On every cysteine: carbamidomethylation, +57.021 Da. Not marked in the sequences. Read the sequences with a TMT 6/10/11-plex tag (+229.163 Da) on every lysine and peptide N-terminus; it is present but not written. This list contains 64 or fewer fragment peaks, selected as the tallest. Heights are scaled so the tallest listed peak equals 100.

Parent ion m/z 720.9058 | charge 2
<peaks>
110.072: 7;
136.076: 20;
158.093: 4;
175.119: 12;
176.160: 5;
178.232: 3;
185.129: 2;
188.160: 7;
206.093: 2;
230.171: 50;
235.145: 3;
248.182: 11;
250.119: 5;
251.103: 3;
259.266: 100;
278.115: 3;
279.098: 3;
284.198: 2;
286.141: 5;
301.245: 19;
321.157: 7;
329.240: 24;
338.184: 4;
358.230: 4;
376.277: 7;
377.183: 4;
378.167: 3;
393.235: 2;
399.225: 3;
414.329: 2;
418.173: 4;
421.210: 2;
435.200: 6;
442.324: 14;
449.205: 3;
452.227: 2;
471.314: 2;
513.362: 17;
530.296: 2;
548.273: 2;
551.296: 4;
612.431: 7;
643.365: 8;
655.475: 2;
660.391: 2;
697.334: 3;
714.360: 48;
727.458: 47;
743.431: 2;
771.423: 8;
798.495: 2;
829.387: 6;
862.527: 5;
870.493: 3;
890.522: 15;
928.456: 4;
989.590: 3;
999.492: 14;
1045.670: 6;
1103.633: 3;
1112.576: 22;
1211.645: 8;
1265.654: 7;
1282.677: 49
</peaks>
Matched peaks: y1 +R (175.119), y2 +Y (338.184), y3 +N (452.227), y4 +V (551.296), y5 +Y (714.360), y6 +D (829.387), y7 +V (928.456), y8 +A (999.492), y9 +I (1112.576), b1 +V (329.240), b2 +I (442.324), b3 +A (513.362), b4 +V (612.431), b5 +D (727.458), b6 +Y (890.522), b7 +V (989.590), b8 +N (1103.633), y1-NH3 (158.093), y2-NH3 (321.157), y3-NH3 (435.200), y5-NH3 (697.334), y9-NH3^2+ (548.273), a1 (301.245), a2 (414.329), a6 (862.527), IA internal (185.129), NY-CO internal (250.119), DY-CO internal (251.103), NY internal (278.115), DY internal (279.098), IAV internal (284.198), AVD internal (286.141), YVN internal (377.183), VDY internal (378.167), IAVD internal (399.225), AVDY internal (449.205), imm. Y (136.076), tag ion (230.171)
Peptide: VIAVDYVNYR - 99%
Modifications: only the fixed ones; Monoisotopic mass: 1439.7976 Da; Matched intensity: 61%; Backbone bonds with an ion: 9 of 9; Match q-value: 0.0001; Protein match: Uncharacterized zinc-type alcohol dehydrogenase-like protein AdhB (adhB, O06012); Taxon: Bacillus subtilis; Precursor neutral mass: 1439.797 Da; Residues whose order the peaks leave open: none

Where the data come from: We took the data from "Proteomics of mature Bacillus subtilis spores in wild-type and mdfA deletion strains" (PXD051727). The origin of the sample is Bacillus subtilis PY79. The sample: strain: PY79; material: mature spores; extract: high pH reversed-phase peptide fraction; fraction: 4. The proteins underwent trypsin digestion. The mass spectrometer was Orbitrap Fusion.